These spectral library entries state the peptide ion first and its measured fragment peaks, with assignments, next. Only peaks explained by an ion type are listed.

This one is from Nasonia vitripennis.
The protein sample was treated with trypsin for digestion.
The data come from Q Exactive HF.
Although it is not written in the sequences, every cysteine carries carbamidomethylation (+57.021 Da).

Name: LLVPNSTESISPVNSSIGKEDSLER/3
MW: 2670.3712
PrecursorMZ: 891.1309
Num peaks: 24
197.1272 107 int VP
199.1797 502 a2
212.1026 264 int PN
227.1750 999 b2
299.1344 185 int PNS
326.2399 141 b3
504.2733 139 y4
616.2551 107 int PNSTES
765.8841 232 y14^2
782.7150 526 y22^3
783.0487 945 y22^3 iso1
809.4064 387 y15^2
865.9429 118 y16^2
909.4658 316 y17^2
933.4595 242 y8
973.9902 189 y18^2
1024.5083 243 y19^2
1068.0194 305 y20^2
1125.0413 135 y21^2
1165.0653 176 y22-NH3^2
1173.5758 958 y22^2
1334.6436 118 y12
1530.7800 201 y14
1617.7903 202 y15
ID confidence: secure, 99%

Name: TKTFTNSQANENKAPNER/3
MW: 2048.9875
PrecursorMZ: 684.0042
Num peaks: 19
175.1182 422 y1
212.1382 185 b2-H2O
230.1497 925 b2
331.1944 123 b3
515.2574 920 y4
586.2969 672 y5
678.3260 153 precursor-NH3^3
679.3254 172 y12^2
714.3848 134 y6
736.3380 134 y13^2
778.3622 107 y14-NH3^2
786.8753 665 y14^2
828.4276 145 y7
860.3976 338 y15^2
860.9005 495 y15^2 iso1
901.9166 184 y16-H2O^2
910.9279 999 y16^2
1071.5138 154 y9
1142.5481 132 y10
ID confidence: secure, 99%

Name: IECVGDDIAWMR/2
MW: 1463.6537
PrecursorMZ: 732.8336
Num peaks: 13
133.0426 303 imm(C(cam))
159.0911 479 imm(W)
175.1185 341 y1
215.1383 398 a2
243.1328 349 b2
403.1631 291 b3
563.2740 192 y4
676.3596 181 y5
791.3859 203 y6
906.4123 163 y7
963.4309 999 y8
1062.5028 342 y9
1222.5276 315 y10
ID confidence: secure, 99%

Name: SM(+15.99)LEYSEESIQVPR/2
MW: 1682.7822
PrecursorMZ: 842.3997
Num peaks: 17
136.0751 214 imm(Y)
175.1185 413 y1
215.1387 146 int LE-CO
235.0740 995 b2
243.1324 202 int LE
272.1708 634 y2
348.1572 378 b3
371.2395 234 y3
477.2011 308 b4
499.2982 207 y4
699.4179 282 y6
828.4579 278 y7
957.5016 290 y8
1044.5303 999 y9
1207.5948 941 y10
1336.6444 470 y11
1449.7139 401 y12
ID confidence: secure, 99%

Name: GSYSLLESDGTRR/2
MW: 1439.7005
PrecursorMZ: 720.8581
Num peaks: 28
112.0869 98 imm(R-NH3)
136.0755 557 imm(Y)
175.1186 746 y1
290.1132 171 b3-H2O
346.1774 155 y6^2
377.1435 205 b4-H2O
395.1572 210 b4
480.2436 112 a5
489.2879 999 y4
508.2373 117 b5
523.7830 99 y9^2
567.3033 150 y10^2
603.3116 99 b6-H2O
621.3229 106 b6
648.8304 187 y11^2
673.3342 147 y6-H2O
674.3199 274 y6-NH3
691.3490 164 y6
711.8509 659 precursor-H2O^2
802.3793 107 y7-H2O
803.3636 386 y7-NH3
820.3895 133 y7
916.4460 372 y8-NH3
933.4759 104 y8
952.4292 103 b9
1029.5259 109 y9-NH3
1116.5566 160 y10-NH3
1266.5845 233 b12
ID confidence: secure, 99%